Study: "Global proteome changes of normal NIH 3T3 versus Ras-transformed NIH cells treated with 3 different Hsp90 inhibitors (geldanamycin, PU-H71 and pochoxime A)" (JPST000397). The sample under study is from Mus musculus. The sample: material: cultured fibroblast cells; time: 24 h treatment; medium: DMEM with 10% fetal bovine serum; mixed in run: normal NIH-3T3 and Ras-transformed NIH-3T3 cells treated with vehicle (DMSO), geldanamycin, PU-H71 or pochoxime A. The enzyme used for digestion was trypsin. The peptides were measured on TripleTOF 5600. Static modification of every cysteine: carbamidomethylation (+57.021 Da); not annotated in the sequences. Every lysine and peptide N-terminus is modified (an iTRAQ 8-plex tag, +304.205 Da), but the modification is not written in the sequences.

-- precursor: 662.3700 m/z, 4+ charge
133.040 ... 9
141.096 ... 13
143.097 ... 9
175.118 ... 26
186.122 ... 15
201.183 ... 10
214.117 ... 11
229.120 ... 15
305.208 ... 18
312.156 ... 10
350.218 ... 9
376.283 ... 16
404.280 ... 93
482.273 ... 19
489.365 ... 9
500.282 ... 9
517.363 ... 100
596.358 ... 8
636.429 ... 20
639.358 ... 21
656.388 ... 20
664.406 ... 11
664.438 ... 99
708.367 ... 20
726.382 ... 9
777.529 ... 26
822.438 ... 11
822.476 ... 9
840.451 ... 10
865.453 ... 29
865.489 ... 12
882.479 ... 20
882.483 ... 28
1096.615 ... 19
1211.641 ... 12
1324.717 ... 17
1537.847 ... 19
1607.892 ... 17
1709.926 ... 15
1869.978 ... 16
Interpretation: VLFICTANVIDTIPEPLRDR (99%)
PTMs: only the fixed ones
Formula: C111[13C]7H196N31[15N]O34S
Matched intensity: 77%
Protein's organism: Mus musculus
Assigned peaks: [(175.12, "y1"), (656.39, "y5"), (882.48, "y7"), (1096.62, "y9"), (1211.64, "y10"), (1324.72, "y11"), (1537.85, "y13"), (1709.93, "y15"), (1869.98, "y16"), (404.28, "b1"), (517.36, "b2"), (664.44, "b3"), (777.53, "b4"), (639.36, "y5-NH3"), (865.45, "y7-NH3"), (376.28, "a1"), (489.37, "a2"), (636.43, "a3"), (186.12, "int. NV-CO"), (214.12, "int. NV"), (229.12, "int. ID"), (482.27, "int. PLRD"), (708.37, "int. PEPLRD")]